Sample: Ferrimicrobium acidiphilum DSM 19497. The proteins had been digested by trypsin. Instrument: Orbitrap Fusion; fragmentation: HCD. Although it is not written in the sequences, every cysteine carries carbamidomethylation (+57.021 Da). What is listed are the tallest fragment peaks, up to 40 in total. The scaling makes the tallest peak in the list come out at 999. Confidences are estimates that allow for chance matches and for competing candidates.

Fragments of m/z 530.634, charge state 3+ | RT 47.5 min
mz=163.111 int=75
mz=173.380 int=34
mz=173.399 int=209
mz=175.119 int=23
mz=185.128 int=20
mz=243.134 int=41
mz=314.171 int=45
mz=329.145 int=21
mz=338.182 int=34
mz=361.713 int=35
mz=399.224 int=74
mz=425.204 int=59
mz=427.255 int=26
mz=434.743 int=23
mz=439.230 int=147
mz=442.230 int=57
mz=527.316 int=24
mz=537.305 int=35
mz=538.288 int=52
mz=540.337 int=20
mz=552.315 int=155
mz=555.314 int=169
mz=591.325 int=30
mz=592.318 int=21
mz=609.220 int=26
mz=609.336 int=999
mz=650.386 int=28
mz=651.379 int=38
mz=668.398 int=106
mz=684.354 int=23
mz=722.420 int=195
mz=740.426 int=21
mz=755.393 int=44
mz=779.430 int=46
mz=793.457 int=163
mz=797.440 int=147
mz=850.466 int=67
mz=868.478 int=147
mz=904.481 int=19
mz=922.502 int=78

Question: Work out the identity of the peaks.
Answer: 175.119 (y1+ +R); 338.182 (y2+ +Y); 439.230 (y3+ +T); 552.315 (y4+ +L); 609.336 (y5+ +G); 722.420 (y6+ +L); 361.713 (y6++); 793.457 (y7+ +A); 922.502 (y8+ +Q(deam)); 329.145 (b3+ +QAE); 442.230 (b4+ +L); 555.314 (b5+ +L); 668.398 (b6+ +L); 797.440 (b7+ +Q(deam)); 868.478 (b8+ +A); 591.325 (y5-H2O+); 904.481 (y8-H2O+); 425.204 (b4-NH3+); 537.305 (b5-H2O+); 538.288 (b5-NH3+); 650.386 (b6-H2O+); 779.430 (b7-H2O+); 850.466 (b8-H2O+); 527.316 (a5+); 185.128 (int. AL); 243.134 (int. EL); 314.171 (int. AEL); 427.255 (int. AELL)

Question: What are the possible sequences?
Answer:
1. QAELLLQ(deam)ALGLTYR, 0.99

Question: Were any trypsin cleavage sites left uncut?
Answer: No site was missed.

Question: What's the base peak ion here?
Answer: At m/z 609.336 the ion is y5+, which denotes the last 5 residues (GLTYR), charge 1+.

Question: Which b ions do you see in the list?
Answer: b3, b4, b5, b6, b7 and b8.